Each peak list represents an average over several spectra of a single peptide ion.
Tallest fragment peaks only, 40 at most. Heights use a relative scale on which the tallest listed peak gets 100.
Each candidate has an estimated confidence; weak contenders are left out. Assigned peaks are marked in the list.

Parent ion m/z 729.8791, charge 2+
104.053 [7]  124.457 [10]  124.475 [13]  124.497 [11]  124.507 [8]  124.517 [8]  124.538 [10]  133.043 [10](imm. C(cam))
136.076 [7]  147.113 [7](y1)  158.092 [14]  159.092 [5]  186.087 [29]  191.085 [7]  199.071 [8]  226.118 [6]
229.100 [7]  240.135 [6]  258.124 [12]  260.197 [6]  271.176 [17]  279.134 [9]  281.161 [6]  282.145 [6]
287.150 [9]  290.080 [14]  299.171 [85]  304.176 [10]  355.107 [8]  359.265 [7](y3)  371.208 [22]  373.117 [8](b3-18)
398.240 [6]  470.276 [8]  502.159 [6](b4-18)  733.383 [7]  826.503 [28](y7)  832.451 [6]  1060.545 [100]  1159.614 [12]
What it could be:
1. ETC(+57.02)ELPQIELVK (confidence 90%)
Elemental formula: C63H107N15O22S; Theoretical neutral mass: 1457.7436 Da; Share of listed intensity explained: 12%; Protein match: Galactofuranose transporter ATP-binding protein YtfR (ytfR, Q6BEX0); Position in protein: 228-239; Species: Escherichia coli

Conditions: The sample was taken from Escherichia coli. Fragmentation used: HCD.